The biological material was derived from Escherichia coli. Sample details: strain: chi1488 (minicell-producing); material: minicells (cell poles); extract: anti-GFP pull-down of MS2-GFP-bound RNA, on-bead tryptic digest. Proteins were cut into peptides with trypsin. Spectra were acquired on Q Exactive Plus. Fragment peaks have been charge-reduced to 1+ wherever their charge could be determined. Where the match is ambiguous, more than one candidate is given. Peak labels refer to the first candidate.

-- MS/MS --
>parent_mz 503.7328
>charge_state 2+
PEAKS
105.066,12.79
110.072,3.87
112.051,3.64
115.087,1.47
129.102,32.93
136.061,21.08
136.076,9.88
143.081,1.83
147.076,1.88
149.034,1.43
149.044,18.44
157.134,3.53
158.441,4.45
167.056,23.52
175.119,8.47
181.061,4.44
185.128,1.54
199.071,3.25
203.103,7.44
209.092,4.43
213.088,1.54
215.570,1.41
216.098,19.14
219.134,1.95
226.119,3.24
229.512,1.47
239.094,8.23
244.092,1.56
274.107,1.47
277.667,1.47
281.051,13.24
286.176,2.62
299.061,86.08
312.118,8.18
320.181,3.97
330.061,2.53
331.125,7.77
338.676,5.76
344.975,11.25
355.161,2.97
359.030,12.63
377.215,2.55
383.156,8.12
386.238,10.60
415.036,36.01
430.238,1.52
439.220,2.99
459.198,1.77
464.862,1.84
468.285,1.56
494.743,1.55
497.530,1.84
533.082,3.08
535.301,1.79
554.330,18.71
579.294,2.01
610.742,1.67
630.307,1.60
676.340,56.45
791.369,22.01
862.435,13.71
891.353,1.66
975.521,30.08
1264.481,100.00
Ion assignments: {"175.119": "y1 +R", "579.294": "y4 +FQE", "676.340": "y5 +P", "338.676": "y5^2", "791.369": "y6 +D", "216.098": "b2 +SQ", "331.125": "b3 +D", "199.071": "b2-NH3"}
Peptide matches:
1. SQDPFQER [almost certain, 99%]
Elemental formula: C42H63N13O16; Precursor neutral mass: 1005.451 Da